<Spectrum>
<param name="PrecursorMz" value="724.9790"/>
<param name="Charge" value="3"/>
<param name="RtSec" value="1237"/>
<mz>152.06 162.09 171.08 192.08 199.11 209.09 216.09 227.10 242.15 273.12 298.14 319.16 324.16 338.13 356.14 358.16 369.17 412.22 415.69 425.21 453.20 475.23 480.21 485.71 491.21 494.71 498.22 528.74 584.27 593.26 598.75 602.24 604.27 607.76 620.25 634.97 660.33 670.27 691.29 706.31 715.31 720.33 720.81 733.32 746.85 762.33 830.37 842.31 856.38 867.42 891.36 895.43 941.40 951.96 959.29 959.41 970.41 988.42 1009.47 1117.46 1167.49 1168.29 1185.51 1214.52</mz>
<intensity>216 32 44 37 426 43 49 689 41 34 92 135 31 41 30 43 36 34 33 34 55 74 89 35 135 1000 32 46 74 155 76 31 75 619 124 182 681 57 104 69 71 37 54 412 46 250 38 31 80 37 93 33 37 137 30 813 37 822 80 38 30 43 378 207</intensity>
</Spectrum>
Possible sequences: {"KSC[Carbamidomethyl]VEEPEPEPEAAEGDGDK": 0.99}
PTMs: carbamidomethylation on C3 | Formula: C88H137N23O39S | Precursor mass error: -0.6 ppm | Intensity explained: 79% | Backbone bonds with an ion: 13 of 19 | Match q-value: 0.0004 | Order taken from the database: K1-V4, G16-D17, G18-K20
Peak labels: 319.16 y3 +GDK; 491.21 y5 +GD; 620.25 y6 +E; 691.29 y7 +A; 762.33 y8 +A; 891.36 y9 +E; 988.42 y10 +P; 494.71 y10^2; 1117.46 y11 +E; 1214.52 y12 +P; 607.76 y12^2; 720.81 y14^2 +PE; 475.23 b4; 604.27 b5 +E; 733.32 b6 +E; 830.37 b7 +P; 415.69 b7^2; 959.41 b8 +E; 480.21 b8^2; 528.74 b9^2 +P; 1185.51 b10 +E; 593.26 b10^2; 706.31 b12^2 +PE; 602.24 y6-18; 970.41 y10-18; 485.71 y10-18^2; 598.75 y12-18^2; 199.11 b2-17; 358.16 b3-18; 715.31 b6-18; 941.40 b8-18; 1167.49 b10-18; 209.09 EP-18 internal; 227.10 EP internal; 298.14 PEA internal; 324.16 PEP internal; 338.13 EEP-18 internal; 356.14 EEP internal; 369.17 PEAA internal; 453.20 EPEP internal; 498.22 PEAAE internal

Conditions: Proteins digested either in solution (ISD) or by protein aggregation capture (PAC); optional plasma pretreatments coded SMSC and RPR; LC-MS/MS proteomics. For digestion, trypsin was used. MS/MS fragmentation: HCD.